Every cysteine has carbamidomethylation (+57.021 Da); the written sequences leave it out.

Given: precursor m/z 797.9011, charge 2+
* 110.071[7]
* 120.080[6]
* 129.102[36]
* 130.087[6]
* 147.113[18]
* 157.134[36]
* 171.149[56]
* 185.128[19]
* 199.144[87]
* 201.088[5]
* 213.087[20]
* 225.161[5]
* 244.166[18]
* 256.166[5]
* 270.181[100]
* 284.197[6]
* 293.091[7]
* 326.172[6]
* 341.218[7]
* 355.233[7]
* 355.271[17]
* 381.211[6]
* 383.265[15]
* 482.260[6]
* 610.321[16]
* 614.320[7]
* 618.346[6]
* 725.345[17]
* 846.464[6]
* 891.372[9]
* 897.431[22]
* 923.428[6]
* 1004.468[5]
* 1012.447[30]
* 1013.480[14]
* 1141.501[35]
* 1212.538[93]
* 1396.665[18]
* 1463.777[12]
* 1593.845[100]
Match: VVAIAEDTADQTAYK
Certainty: 0.99
Elemental formula: C69H111N17O26
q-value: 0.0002
Protein match: Afadin (NEMVEDRAFT_v1g174672, A7SV26)
Organism: Nematostella vectensis
Neutral mass: 1593.788 Da
Residues the ladder does not order: E6-D7, T8-A9, A13-Y14
Identified fragments:
129.102,y1-H2O
130.087,y1-NH3
147.113,y1
157.134,int(AI-CO)
171.149,a2
185.128,int(AI)
199.144,b2
201.088,int(AE)
256.166,int(AIA)
270.181,b3
284.197,int(VAI)
355.233,int(VAIA)
355.271,a4
381.211,y3
383.265,b4
482.260,y4
610.321,y5
725.345,y6
897.431,y8
1141.501,y10
1212.538,y11
1396.665,y13

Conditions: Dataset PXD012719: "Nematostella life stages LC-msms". Sample source (organism): Nematostella vectensis. Protease for the digest: trypsin. Measured on Q Exactive. The software merged each recognised isotope cluster into one peak at charge 1.